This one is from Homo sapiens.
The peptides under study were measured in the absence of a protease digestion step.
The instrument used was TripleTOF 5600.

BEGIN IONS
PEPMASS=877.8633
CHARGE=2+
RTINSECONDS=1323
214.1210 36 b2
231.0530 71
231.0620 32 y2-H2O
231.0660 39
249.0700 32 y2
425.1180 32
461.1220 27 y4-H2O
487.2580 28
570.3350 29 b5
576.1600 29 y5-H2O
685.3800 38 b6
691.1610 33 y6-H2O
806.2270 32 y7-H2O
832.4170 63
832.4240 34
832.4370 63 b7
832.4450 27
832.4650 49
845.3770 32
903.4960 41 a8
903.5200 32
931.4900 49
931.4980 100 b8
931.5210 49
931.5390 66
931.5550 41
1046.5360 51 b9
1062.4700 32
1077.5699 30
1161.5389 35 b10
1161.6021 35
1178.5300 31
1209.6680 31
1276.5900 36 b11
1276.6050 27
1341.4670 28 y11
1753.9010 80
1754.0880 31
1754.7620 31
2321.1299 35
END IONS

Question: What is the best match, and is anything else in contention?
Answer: VNSLRDFVDDDDDDD - 0.99

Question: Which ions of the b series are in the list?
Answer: b2, b5, b6, b7, b8, b9, b10 and b11.

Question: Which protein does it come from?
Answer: Spermatogenesis-defective protein 39 homolog (VIPAS39, Q9H9C1), residues 39 to 53.

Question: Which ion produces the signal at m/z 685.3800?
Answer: The ion b6 accounts for m/z 685.3800: the first 6 residues (VNSLRD), charge 1+.

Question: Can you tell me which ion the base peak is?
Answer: The identity of the m/z 931.4980 peak is b8: the first 8 residues (VNSLRDFV), charge 1+.